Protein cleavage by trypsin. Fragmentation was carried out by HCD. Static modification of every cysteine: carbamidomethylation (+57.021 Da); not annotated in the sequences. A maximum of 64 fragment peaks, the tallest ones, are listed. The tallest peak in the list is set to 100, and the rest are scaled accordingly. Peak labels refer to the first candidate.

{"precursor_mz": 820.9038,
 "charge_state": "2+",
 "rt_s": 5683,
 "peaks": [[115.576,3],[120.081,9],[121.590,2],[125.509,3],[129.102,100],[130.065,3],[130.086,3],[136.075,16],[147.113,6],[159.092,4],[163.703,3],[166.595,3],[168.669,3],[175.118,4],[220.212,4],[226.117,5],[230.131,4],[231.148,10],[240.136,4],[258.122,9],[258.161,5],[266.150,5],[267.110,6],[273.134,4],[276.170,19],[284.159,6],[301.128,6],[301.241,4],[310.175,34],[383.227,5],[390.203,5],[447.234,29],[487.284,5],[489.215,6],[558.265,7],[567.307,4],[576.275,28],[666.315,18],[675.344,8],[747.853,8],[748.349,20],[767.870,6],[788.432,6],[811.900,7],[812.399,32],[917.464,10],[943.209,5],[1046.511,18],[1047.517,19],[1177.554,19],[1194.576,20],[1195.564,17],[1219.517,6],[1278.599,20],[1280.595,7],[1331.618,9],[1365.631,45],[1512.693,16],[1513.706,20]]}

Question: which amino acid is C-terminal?
K, lysine.

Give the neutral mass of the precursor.
Computed: 1639.793 Da. Method: (m/z − 1.00728) × 2.

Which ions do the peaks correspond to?
147.113: y1 +K, 310.175: y2 +Y, 447.234: y3 +H, 576.275: y4 +E, 675.344: y5 +V, 788.432: y6 +L, 917.464: y7 +E, 1046.511: y8 +E, 1177.554: y9 +M, 1278.599: y10 +T, 1365.631: y11 +S, 1512.693: y12 +F, 276.170: b2 +KF, 1194.576: b10, 1331.618: b11 +H, 666.315: b11 2+, 747.853: b12 2+ +Y, 129.102: y1-H2O, 130.086: y1-NH3, 558.265: y4-H2O, 748.349: y12-NH3 2+, 258.161: b2-H2O, 1047.517: b9-H2O, 811.900: precursor-H2O 2+, 267.110: internal-EH, 273.134: internal-HY-CO, 301.128: internal-HY, 120.081: imm(F), 136.075: imm(Y), 1513.706: y12 isotope

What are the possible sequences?
KFSTMEELVEHYK
Estimated probability: 99%

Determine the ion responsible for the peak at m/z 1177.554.
m/z 1177.554 is y9: the last 9 residues (MEELVEHYK), charge 1+.

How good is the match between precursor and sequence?
From the calculated m/z, 820.9031, an error of +0.9 ppm follows.